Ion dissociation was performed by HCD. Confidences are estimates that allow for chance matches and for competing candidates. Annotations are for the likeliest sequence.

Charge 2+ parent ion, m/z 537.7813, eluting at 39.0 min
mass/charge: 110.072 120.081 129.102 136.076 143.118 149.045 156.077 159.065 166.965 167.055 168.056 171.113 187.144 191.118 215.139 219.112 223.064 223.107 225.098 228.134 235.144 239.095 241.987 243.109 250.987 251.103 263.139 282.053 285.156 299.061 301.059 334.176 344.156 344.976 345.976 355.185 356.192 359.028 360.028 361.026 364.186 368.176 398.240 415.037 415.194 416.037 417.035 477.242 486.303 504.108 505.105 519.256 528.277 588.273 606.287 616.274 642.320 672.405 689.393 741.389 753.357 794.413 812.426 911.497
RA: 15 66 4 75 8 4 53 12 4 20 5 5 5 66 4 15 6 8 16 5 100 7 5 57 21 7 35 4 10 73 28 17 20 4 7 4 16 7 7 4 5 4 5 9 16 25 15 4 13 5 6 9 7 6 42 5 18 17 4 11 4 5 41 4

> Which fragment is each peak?
156.077 is y1 | 243.109 is y2 | 344.156 is y3 | 415.194 is y4 | 528.277 is y5 | 642.320 is y6 | 741.389 is y7 | 812.426 is y8 | 911.497 is y9 | 263.139 is b2 | 334.176 is b3 | 225.098 is y2-H2O | 794.413 is y8-H2O | 235.144 is a2 | 143.118 is internal VA-CO | 171.113 is internal VA | 228.134 is internal NL | 285.156 is internal AVN | 398.240 is internal AVNL | 110.072 is imm(H) | 136.076 is imm(Y)

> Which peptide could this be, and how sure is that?
- YVAVNLATSH, near certain

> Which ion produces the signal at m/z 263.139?
m/z 263.139 is assigned as b2, that is, the first 2 residues (YV), charge 1+.